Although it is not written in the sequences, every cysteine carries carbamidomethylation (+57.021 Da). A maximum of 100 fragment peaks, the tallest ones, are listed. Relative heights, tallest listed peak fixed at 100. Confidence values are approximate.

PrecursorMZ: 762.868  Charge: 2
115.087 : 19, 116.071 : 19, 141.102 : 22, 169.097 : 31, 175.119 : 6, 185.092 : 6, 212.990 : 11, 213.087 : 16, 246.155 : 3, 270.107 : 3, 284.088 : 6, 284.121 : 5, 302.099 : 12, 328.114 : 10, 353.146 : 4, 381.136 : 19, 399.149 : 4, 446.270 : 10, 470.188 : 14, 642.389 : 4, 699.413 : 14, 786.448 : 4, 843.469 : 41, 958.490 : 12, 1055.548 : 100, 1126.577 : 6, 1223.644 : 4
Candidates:
* EGDPAPDGSGPVSLAR - 99%
Modified residues: none
Monoisotopic mass: 1523.7216 Da
Matched intensity: 84%
Observed mass: 1523.721 Da
Residues the ladder does not order: E1-D3, P11-V12, S13-L14
Annotated peaks:
| m/z | ion |
|---|---|
| 141.102 | internal PA-CO |
| 169.097 | internal PA |
| 175.119 | y1 |
| 185.092 | internal DP-CO |
| 213.087 | internal DP |
| 246.155 | y2 |
| 270.107 | internal GDP |
| 284.088 | b3-H2O |
| 284.121 | internal DPA |
| 302.099 | b3 |
| 381.136 | b4-H2O |
| 399.149 | b4 |
| 446.270 | y4 |
| 470.188 | b5 |
| 642.389 | y6 |
| 699.413 | y7 |
| 786.448 | y8 |
| 843.469 | y9 |
| 958.490 | y10 |
| 1055.548 | y11 |
| 1126.577 | y12 |
| 1223.644 | y13 |

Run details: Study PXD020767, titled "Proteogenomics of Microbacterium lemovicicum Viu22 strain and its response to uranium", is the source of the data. The sample was obtained from Microbacterium sp. LEw-1055. Sample details: strain: Viu22. For digestion, trypsin was used. The instrument used was Q Exactive HF.